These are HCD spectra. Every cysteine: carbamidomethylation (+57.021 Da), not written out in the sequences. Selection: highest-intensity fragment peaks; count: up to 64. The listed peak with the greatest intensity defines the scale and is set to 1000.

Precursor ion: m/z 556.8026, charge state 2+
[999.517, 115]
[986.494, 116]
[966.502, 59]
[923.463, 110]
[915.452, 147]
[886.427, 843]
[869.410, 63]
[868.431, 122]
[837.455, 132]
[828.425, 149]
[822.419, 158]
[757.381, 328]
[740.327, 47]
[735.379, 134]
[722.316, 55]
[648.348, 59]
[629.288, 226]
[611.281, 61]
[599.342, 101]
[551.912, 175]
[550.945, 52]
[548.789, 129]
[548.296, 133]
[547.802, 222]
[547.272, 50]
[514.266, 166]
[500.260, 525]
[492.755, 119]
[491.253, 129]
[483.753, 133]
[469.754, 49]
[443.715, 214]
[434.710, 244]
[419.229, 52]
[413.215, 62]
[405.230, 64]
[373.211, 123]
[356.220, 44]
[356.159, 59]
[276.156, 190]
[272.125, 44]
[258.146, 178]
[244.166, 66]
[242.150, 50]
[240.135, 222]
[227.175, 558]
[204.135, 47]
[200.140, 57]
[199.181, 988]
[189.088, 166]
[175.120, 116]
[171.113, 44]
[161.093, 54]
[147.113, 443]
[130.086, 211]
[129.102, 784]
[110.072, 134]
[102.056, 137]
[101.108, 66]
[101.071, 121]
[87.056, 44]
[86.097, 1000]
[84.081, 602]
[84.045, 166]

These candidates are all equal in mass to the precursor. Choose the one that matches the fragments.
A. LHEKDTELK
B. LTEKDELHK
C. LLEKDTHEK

Choose C, LLEKDTHEK. b and y ions that find a matching peak: 5 for A, 5 for B and 17 for C.

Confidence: 0.99
Identified fragments: Imm-E-18 (84.045), Imm-K-17 (84.081), Imm-L/I (86.097), Imm-K (101.108), Imm-E (102.056), Imm-H (110.072), y1-18 (129.102), y1-17 (130.086), y1 (147.113), a2 (199.181), b2 (227.175), y2-18 (258.146), y2 (276.156), b3 (356.220), y3 (413.215), b7^2+ (419.229), y7-18^2+ (434.710), y7^2+ (443.715), b8^2+ (483.753), y8-18^2+ (491.253), y8^2+ (500.260), y4 (514.266), precursor-18^2+ (547.802), precursor-17^2+ (548.296), b5 (599.342), y5-18 (611.281), y5 (629.288), y6 (757.381), b7 (837.455), y7-18 (868.431), y7-17 (869.410), y7 (886.427), b8 (966.502), y8 (999.517)